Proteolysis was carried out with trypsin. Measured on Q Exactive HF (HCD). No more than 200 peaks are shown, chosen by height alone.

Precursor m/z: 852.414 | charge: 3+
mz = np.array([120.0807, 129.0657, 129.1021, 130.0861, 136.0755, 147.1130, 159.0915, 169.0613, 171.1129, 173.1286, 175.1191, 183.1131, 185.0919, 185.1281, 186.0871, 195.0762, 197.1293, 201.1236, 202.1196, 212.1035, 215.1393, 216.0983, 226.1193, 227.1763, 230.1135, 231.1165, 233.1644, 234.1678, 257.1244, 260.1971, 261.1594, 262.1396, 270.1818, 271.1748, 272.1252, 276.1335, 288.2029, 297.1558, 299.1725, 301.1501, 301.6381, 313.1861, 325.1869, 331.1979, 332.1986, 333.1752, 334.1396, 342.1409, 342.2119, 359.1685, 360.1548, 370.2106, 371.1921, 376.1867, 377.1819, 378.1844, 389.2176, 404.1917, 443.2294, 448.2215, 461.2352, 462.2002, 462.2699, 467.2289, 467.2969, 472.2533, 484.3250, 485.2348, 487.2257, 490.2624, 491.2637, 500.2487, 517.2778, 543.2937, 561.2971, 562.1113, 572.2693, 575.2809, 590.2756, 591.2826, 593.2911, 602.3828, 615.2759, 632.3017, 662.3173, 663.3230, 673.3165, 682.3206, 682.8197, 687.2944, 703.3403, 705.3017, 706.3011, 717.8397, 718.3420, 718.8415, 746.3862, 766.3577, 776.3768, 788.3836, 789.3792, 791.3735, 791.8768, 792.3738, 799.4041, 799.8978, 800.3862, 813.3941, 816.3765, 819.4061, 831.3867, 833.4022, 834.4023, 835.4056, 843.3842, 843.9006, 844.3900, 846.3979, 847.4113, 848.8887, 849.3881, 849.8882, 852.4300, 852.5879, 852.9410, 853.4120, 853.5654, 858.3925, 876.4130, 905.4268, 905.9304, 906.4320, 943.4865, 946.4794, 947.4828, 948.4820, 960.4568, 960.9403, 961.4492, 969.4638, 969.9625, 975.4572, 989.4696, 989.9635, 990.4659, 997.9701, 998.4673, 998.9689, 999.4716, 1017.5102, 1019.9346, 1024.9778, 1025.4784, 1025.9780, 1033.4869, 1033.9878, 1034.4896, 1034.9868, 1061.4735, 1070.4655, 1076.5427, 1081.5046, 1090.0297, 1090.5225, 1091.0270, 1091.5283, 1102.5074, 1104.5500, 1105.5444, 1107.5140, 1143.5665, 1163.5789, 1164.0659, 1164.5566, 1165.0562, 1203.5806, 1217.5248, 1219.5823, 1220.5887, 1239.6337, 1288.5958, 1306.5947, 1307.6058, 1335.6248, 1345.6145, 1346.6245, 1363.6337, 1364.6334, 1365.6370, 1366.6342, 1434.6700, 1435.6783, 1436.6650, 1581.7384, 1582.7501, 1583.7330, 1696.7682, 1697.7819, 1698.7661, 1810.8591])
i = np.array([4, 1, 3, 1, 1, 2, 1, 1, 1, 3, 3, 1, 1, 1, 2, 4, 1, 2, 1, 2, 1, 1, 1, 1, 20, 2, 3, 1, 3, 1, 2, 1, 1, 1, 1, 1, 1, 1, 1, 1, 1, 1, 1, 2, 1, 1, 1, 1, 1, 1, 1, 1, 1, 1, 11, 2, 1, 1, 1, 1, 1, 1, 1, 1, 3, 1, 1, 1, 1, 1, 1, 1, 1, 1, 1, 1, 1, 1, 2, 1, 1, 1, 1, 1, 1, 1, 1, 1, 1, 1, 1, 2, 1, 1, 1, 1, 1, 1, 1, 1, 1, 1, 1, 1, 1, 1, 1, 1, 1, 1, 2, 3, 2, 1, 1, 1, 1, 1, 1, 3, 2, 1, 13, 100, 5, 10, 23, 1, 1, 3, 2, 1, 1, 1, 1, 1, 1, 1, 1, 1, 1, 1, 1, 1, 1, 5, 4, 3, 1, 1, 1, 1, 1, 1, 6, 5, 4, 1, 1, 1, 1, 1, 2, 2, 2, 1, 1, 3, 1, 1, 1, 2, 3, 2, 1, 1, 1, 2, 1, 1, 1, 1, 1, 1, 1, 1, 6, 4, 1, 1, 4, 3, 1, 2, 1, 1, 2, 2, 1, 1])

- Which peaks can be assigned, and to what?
  147.1130 y1, 262.1396 y2, 333.1752 y3, 461.2352 y4, 590.2756 y5, 705.3017 y6, 833.4022 y7, 946.4794 y8, 1017.5102 y9, 1104.5500 y10, 1219.5823 y11, 1363.6337 y13, 682.3206 y13++, 1434.6700 y14, 717.8397 y14++, 1581.7384 y15, 791.3735 y15++, 1696.7682 y16, 848.8887 y16++, 905.4268 y17++, 969.4638 y18++, 997.9701 y19++, 1033.4869 y20++, 1090.0297 y21++, 230.1135 b2, 377.1819 b3, 490.2624 b4, 561.2971 b5, 746.3862 b7, 129.1021 y1-H2O, 130.0861 y1-NH3, 443.2294 y4-H2O, 572.2693 y5-H2O, 687.2944 y6-H2O, 816.3765 y7-NH3, 1288.5958 y12-H2O, 1345.6145 y13-H2O, 673.3165 y13-H2O++, 960.4568 y18-H2O++, 960.9403 y18-NH3++, 1024.9778 y20-NH3++, 1081.5046 y21-NH3++, 212.1035 b2-H2O, 359.1685 b3-H2O, 360.1548 b3-NH3, 472.2533 b4-H2O, 543.2937 b5-H2O, 202.1196 a2, 462.2699 a4, 129.0657 int. AG, 185.1281 int. IA, 186.0871 int. GQ, 216.0983 int. AGS, 233.1644 int. FI-CO, 257.1244 int. AGQ, 261.1594 int. FI, 276.1335 int. QF, 299.1725 int. GQI, 332.1986 int. FIA, 334.1396 int. DFA, 370.2106 int. IAGQ, 376.1867 int. IDF, 389.2176 int. QFI, 120.0807 immonium F, 231.1165 b2 13C, 234.1678 int. FI-CO 13C, 378.1844 b3 13C, 491.2637 b4 13C, 591.2826 y5 13C, 682.8197 y13++ 13C, 706.3011 y6 13C, 718.3420 y14++ 13C, 718.8415 y14++ 13C2, 791.8768 y15++ 13C, 792.3738 y15++ 13C2, 834.4023 y7 13C, 835.4056 y7 13C2, 849.3881 y16++ 13C, 849.8882 y16++ 13C2, 905.9304 y17++ 13C, 906.4320 y17++ 13C2, 947.4828 y8 13C, 948.4820 y8 13C2, 961.4492 y18-NH3++ 13C, 969.9625 y18++ 13C, 998.4673 y19++ 13C, 998.9689 y19++ 13C2, 999.4716 y19++ 13C3, 1025.4784 y20-NH3++ 13C, 1025.9780 y20-NH3++ 13C2, 1033.9878 y20++ 13C, 1034.4896 y20++ 13C2, 1034.9868 y20++ 13C3, 1090.5225 y21++ 13C, 1091.0270 y21++ 13C2, 1091.5283 y21++ 13C3, 1105.5444 y10 13C, 1220.5887 y11 13C, 1346.6245 y13-H2O 13C, 1364.6334 y13 13C, 1365.6370 y13 13C2, 1366.6342 y13 13C3, 1435.6783 y14 13C, 1582.7501 y15 13C, 1697.7819 y16 13C

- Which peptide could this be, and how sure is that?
  * TQFIAGQIDFAGSDSAIKDEQADK: very high